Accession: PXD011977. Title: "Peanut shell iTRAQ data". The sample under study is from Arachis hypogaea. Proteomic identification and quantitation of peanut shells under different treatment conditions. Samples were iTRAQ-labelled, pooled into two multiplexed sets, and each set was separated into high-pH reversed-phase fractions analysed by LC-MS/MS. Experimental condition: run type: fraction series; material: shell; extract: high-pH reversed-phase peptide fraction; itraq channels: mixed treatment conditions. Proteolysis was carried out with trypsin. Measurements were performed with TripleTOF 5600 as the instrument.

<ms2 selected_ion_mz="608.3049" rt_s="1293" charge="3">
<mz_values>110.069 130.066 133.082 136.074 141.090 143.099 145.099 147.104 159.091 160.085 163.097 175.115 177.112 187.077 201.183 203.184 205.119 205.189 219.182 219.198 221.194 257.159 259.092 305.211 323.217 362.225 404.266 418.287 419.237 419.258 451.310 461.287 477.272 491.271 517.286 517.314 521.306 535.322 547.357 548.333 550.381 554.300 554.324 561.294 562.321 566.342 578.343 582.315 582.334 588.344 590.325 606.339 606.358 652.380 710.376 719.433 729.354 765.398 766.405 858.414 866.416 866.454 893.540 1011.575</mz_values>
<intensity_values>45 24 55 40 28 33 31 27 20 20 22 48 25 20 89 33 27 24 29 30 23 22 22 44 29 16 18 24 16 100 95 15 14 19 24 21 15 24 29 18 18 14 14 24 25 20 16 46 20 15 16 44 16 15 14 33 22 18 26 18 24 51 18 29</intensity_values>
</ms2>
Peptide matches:
1) [iTRAQ8plex]-GGYM[Oxidation]EVTGFSAEVR	strong
Elemental formula: C72[13C]7H123N20[15N]O26S
Calculated mass: 1821.8874 Da
Mass error: +3.0 ppm
Share of listed intensity explained: 19%
Cleavages seen: 6 of 13
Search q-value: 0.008
Measured neutral mass: 1821.893 Da
Fragment assignments: b2 (419.258) | b3 (582.315) | cleaved tag (305.211) | imm. Y (136.074) | y5 (561.294) | y2-NH3 (257.159) | b4 (729.354) | y7 (765.398) | b5 (858.414) | a3 (554.324)